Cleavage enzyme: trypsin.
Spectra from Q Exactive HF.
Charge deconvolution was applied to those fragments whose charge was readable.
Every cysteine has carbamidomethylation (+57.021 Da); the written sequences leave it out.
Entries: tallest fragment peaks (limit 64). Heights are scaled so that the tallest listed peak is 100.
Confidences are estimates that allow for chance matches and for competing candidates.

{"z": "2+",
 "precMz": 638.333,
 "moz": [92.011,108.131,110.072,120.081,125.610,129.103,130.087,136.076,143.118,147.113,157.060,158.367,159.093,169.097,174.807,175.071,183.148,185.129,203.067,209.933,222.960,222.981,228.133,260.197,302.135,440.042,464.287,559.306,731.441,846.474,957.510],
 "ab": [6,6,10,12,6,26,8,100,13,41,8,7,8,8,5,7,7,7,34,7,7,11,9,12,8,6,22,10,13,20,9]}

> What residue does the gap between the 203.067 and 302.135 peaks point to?
A difference of 99.068 is observed; it matches valine (V), residue mass 99.068.

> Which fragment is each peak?
147.113 = y1+; 260.197 = y2+; 464.287 = y4+; 731.441 = y7+; 846.474 = y8+; 203.067 = b2+; 302.135 = b3+; 129.103 = y1-H2O+; 130.087 = y1-NH3+; 957.510 = y9-NH3+; 175.071 = a2+; 228.133 = internal-VQ; 120.081 = imm F

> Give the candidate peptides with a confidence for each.
SDVQDGPIGFIK
P(correct): 0.99

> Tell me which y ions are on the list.
y1, y2, y4, y7 and y8.